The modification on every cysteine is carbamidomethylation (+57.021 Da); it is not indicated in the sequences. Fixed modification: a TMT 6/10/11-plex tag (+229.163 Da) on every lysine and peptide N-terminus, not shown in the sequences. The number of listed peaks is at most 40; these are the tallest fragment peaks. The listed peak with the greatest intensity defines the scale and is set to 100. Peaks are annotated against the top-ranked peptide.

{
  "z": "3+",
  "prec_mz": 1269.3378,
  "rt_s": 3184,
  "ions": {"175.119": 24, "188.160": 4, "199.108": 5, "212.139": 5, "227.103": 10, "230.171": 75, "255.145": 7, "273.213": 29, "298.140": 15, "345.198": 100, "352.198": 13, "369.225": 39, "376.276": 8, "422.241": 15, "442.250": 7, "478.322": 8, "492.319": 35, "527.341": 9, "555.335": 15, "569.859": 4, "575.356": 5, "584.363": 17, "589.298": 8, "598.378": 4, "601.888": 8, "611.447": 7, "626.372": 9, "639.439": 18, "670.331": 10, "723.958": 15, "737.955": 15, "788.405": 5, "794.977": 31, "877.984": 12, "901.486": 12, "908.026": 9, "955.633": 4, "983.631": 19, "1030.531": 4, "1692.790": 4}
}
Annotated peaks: 175.119 (y(1)); 369.225 (y(3)); 788.405 (y(6)); 901.486 (y(7)); 1030.531 (y(8)); 1692.790 (y(14)); 345.198 (b(1)); 442.250 (b(2)); 555.335 (b(3)); 626.372 (b(4)); 983.631 (b(5)); 492.319 (b(5)(2+)); 584.363 (b(7)(2+)); 737.955 (b(10)(2+)); 794.977 (b(11)(2+)); 908.026 (b(13)(2+)); 255.145 (y(2)-NH3); 352.198 (y(3)-NH3); 670.331 (y(5)-NH3); 575.356 (b(7)-H2O(2+)); 527.341 (a(3)); 598.378 (a(4)); 955.633 (a(5)); 199.108 (internal-PE-CO); 227.103 (internal-PE); 298.140 (internal-PEA); 422.241 (internal-PPIN); 639.439 (internal-PIAK); 230.171 (whole tag)
Top candidate: DPIAKPSPPINPEAIDTTCNSVELTW[Trp->Kynurenin]QPPR (good, 85%); or something else (speculative, 15%)
Chemical formula: C162[13C]8H271N41[15N]2O53S
Intensity explained: 83%
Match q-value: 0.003
Organism: Mus musculus
Observed mass: 3804.992 Da

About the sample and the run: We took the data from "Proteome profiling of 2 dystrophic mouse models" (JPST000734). The sample comes from Mus musculus. The sample: strain: C57BL/6 background; material: tibialis anterior muscle; health: mixed: healthy and Duchenne muscular dystrophy models; time: 80 weeks of age; multiplexed genotypes: wild type, mdx, mdx52 (3 mice each); fraction: IEF fraction 32. Digest: trypsin. Instrument: Q Exactive (fragmentation by HCD).